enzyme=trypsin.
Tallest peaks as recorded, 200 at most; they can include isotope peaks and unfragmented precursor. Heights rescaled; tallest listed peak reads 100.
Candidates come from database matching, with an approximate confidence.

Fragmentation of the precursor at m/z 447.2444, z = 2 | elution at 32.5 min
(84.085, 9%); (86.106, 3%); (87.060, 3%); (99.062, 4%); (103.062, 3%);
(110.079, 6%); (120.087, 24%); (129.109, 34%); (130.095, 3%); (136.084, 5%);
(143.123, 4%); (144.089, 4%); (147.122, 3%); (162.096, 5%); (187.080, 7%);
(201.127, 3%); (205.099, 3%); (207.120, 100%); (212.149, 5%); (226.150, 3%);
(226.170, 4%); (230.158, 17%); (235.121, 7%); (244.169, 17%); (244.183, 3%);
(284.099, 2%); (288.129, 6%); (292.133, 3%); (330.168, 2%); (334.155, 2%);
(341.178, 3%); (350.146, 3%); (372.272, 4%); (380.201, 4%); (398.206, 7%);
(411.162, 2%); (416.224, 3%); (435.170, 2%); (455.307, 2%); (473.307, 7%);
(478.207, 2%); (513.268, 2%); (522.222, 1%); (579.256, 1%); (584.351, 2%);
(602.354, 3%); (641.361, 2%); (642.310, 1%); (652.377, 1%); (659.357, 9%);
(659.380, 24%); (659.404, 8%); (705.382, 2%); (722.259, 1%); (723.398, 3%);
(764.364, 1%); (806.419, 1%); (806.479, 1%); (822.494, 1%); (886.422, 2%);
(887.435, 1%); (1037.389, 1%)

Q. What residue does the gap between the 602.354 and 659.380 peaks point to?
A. Taking the difference yields 57.026, in agreement with glycine (G), residue mass 57.021.

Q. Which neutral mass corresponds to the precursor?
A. With 1.00728 as the proton mass, (m/z − 1.00728) × 2 = 892.474 Da.

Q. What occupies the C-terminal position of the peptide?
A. Lysine (K).

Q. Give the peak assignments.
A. 244.169 is y2 | 473.307 is y4 | 602.354 is y5 | 659.380 is y6 | 292.133 is b3 | 522.222 is b5 | 455.307 is y4-H2O | 584.351 is y5-H2O | 641.361 is y6-H2O

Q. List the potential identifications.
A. {"SFGETKPK": "very strong, 98%"}